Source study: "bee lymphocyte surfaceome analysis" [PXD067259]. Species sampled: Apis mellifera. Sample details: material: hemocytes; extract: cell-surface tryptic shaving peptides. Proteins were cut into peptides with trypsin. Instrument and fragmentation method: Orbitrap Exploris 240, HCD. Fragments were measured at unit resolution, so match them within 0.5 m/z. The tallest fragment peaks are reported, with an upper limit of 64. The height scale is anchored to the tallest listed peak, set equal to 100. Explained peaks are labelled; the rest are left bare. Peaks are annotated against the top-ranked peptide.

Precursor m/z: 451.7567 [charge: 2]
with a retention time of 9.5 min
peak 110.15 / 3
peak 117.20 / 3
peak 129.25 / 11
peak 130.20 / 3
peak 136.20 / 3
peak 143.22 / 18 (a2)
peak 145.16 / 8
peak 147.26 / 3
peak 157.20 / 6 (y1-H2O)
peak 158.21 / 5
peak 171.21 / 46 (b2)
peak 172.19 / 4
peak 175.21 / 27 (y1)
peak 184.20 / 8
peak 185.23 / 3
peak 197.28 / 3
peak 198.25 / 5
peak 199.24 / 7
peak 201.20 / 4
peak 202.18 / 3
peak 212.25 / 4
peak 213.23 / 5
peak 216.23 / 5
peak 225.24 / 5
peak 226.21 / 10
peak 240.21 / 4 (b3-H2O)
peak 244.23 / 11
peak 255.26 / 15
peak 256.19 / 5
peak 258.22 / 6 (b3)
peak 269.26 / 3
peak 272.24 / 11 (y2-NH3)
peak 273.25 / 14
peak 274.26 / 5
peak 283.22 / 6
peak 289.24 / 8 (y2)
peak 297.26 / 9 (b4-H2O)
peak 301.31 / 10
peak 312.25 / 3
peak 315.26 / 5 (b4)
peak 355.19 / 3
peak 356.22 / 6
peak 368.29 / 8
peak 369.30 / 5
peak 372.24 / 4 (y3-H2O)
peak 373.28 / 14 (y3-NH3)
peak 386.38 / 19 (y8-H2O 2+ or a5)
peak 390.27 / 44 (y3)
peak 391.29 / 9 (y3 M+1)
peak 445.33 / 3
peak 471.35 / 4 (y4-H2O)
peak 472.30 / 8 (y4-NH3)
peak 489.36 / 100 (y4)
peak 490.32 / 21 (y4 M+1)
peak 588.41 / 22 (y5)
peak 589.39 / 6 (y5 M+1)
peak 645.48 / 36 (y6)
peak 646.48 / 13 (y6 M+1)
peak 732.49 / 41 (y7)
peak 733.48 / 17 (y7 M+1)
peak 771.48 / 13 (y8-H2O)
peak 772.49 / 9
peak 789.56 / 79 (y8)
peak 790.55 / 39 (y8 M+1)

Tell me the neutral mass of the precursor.
901.499 Da, the result of (m/z minus 1.00728) times 2.

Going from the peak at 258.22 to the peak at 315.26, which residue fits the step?
The match is glycine (G): gap 57.04, residue mass 57.02.

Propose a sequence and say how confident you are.
#1 LGSGVVTNR | secure

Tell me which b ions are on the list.
b2, b3 and b4.